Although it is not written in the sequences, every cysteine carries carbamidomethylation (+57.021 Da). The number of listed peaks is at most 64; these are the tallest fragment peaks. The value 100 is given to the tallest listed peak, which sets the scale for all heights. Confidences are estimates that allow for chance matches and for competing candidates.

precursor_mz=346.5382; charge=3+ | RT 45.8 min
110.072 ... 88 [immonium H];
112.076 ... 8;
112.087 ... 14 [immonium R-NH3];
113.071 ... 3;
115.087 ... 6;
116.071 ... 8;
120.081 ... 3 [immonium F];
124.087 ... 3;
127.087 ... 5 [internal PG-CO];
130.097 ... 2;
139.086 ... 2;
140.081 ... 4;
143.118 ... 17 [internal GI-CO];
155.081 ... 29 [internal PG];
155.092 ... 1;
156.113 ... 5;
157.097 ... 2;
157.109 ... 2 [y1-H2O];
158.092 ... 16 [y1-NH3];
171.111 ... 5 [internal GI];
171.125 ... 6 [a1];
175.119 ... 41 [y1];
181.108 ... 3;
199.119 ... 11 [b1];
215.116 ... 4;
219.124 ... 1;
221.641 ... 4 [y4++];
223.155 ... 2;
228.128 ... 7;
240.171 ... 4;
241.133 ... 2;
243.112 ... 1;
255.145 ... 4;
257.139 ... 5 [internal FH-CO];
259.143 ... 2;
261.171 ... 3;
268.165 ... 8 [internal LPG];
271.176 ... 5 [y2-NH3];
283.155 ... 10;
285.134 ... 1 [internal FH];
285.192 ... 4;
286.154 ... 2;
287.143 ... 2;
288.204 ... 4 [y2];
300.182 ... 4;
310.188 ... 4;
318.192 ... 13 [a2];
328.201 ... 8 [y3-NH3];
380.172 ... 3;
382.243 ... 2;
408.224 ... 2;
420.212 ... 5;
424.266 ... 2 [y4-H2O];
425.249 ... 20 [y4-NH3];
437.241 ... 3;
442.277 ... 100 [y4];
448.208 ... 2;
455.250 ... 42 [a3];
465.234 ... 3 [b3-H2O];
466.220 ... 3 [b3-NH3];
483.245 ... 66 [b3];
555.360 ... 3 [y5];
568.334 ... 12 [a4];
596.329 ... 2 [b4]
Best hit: (ac)-RFHLPGIR (high, 85%)
PTMs: acetylation on the N-terminus
Monoisotopic mass: 1036.5930 Da
Error: -0.3 ppm
Share of listed intensity explained: 81%
Backbone bonds with an ion: 5 of 7
Observed mass: 1036.593 Da

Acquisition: Proteins were subjected to digestion with trypsin. Instrument: Q Exactive, HCD.